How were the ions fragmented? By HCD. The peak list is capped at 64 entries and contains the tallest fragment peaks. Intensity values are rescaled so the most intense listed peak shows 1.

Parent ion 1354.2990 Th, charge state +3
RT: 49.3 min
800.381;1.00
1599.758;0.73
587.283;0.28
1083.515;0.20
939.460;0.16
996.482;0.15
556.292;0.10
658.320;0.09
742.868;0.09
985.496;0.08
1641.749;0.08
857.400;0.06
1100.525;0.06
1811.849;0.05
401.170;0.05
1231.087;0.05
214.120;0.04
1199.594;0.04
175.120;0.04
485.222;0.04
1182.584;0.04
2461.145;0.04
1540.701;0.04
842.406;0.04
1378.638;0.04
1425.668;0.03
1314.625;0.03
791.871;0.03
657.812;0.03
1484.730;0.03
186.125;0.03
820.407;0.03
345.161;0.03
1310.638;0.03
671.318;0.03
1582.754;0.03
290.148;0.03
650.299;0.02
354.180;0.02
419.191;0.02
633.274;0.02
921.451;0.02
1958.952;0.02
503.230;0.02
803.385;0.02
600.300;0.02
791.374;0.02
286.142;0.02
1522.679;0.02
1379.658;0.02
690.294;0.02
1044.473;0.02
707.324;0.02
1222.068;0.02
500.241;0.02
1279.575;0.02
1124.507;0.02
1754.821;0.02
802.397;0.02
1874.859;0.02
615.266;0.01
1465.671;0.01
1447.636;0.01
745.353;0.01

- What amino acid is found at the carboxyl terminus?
  Arginine, symbol R.

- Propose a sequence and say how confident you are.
  SAFDPLKNQDEINKNVMSAFGLTDDQVSGPPSAPAEDR [90%]

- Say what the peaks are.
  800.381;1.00 ?
1599.758;0.73 ?
587.283;0.28 y5
1083.515;0.20 y11
939.460;0.16 y9
996.482;0.15 y10
556.292;0.10 ?
658.320;0.09 y6
742.868;0.09 ?
985.496;0.08 ?
1641.749;0.08 y16
857.400;0.06 ?
1100.525;0.06 ?
1811.849;0.05 y18
401.170;0.05 ?
1231.087;0.05 y24++
214.120;0.04 ?
1199.594;0.04 ?
175.120;0.04 y1
485.222;0.04 ?
1182.584;0.04 y12
2461.145;0.04 y24
1540.701;0.04 y15
842.406;0.04 y8
1378.638;0.04 ?
1425.668;0.03 y14
1314.625;0.03 ?
791.871;0.03 ?
657.812;0.03 ?
1484.730;0.03 ?
186.125;0.03 ?
820.407;0.03 ?
345.161;0.03 int NVM
1310.638;0.03 y13
671.318;0.03 b12-NH3++
1582.754;0.03 ?
290.148;0.03 y2
650.299;0.02 ?
354.180;0.02 ?
419.191;0.02 y3
633.274;0.02 ?
921.451;0.02 y9-H2O
1958.952;0.02 ?
503.230;0.02 ?
803.385;0.02 ?
600.300;0.02 ?
791.374;0.02 ?
286.142;0.02 ?
1522.679;0.02 y15-H2O
1379.658;0.02 ?
690.294;0.02 ?
1044.473;0.02 ?
707.324;0.02 ?
1222.068;0.02 y24-H2O++
500.241;0.02 ?
1279.575;0.02 ?
1124.507;0.02 ?
1754.821;0.02 y17
802.397;0.02 ?
1874.859;0.02 ?
615.266;0.01 ?
1465.671;0.01 ?
1447.636;0.01 ?
745.353;0.01 y7

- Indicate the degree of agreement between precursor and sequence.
  A theoretical m/z of 1354.3113 puts the error at -9.1 ppm.

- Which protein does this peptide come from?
  Protein TFG (TFG, Q92734), residues 166 to 203.